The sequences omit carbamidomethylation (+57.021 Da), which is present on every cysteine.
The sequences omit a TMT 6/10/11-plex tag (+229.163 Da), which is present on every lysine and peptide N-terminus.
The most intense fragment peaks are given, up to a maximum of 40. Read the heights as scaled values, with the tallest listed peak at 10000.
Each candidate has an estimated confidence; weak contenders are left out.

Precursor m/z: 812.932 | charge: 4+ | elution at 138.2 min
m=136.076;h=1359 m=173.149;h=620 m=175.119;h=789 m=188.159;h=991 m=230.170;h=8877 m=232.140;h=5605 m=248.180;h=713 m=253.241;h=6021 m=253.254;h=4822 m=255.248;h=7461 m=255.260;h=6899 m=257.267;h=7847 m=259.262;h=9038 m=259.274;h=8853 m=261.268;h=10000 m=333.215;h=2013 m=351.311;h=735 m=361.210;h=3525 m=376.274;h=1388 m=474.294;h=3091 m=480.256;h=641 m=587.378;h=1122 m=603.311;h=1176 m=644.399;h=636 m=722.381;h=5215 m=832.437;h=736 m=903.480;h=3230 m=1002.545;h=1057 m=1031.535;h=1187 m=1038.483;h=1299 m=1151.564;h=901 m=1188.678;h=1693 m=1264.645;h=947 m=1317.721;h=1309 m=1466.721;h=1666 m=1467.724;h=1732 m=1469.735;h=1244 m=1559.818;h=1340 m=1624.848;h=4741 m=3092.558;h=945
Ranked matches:
* MNQIKDEIEMSTSEYEKEK [90%]
Formula: C129[13C]16H238N28[15N]4O46S2 | Monoisotopic mass: 3247.7128 Da | Share of listed intensity explained: 17% | Bonds covered: 5 of 18 | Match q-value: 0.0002 | Protein: Chaperonin GroEL (MGAL_10B065034, A0A8B6GSX9) | Position in protein: 369-387 | Protein's organism: Mytilus galloprovincialis | Precursor neutral mass: 3247.699 Da
Identified fragments: 230.17: tag ion, 361.21: b1, 333.22: a1, 1188.68: b6, 376.27: y1, 136.08: immonium Y, 1317.72: b7, 603.31: b3

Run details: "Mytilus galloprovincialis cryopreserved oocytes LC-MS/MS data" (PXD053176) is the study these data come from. The sample analysed here came from Mytilus galloprovincialis. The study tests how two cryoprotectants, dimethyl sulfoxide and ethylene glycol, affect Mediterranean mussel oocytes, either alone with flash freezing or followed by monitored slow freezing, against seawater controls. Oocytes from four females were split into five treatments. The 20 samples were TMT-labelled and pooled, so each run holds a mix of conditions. Digestion protease: trypsin. Spectra were acquired on LTQ Orbitrap Elite.